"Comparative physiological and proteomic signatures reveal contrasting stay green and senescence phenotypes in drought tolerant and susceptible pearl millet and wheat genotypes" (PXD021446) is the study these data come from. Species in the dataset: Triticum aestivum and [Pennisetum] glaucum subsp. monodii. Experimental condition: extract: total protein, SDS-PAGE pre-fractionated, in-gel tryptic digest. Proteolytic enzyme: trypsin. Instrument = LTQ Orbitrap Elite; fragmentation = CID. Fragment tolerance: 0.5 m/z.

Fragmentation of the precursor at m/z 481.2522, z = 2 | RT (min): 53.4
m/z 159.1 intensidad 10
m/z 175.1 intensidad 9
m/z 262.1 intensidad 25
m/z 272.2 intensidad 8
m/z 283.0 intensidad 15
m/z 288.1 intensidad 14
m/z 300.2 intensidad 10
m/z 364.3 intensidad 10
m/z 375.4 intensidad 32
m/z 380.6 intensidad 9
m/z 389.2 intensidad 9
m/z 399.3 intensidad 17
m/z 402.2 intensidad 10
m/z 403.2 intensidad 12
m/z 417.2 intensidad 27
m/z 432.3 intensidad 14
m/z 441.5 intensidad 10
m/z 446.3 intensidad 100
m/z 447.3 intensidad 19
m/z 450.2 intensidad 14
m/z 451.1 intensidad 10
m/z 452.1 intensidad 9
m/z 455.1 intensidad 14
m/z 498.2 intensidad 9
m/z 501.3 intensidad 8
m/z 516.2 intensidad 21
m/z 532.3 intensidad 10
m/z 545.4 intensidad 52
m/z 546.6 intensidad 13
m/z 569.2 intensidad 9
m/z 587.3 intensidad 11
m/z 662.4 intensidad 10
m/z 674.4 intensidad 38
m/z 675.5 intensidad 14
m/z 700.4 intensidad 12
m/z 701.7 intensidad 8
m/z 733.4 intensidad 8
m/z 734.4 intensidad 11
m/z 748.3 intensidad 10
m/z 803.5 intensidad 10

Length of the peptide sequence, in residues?
It has 9 residues.

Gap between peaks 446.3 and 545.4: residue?
Delta = 99.1; match: valine (V) (residue mass 99.1).

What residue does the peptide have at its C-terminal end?
Arginine, symbol R.

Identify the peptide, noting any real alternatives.
TGEEVALSR (secure, 99%)

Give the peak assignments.
b(2) at 159.1 | y(1) at 175.1 | y(2) at 262.1 | b(3) at 288.1 | y(3) at 375.4 | a(4) at 389.2 | y(7)++ at 402.2 | b(4) at 417.2 | y(4) at 446.3 | y(4) isotope at 447.3 | b(5)-H2O at 498.2 | b(5) at 516.2 | y(5) at 545.4 | b(6)-H2O at 569.2 | b(6) at 587.3 | y(6) at 674.4 | y(6) isotope at 675.5 | b(7) at 700.4 | y(7) at 803.5

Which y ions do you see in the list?
y1, y2, y3, y4, y5, y6 and y7.

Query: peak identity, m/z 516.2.
The signal at m/z 516.2 is annotated b(5): the first 5 residues (TGEEV), charge 1+.

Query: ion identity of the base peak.
The ion y(4) gives the peak at m/z 446.3; it corresponds to the last 4 residues (ALSR), charge 1+.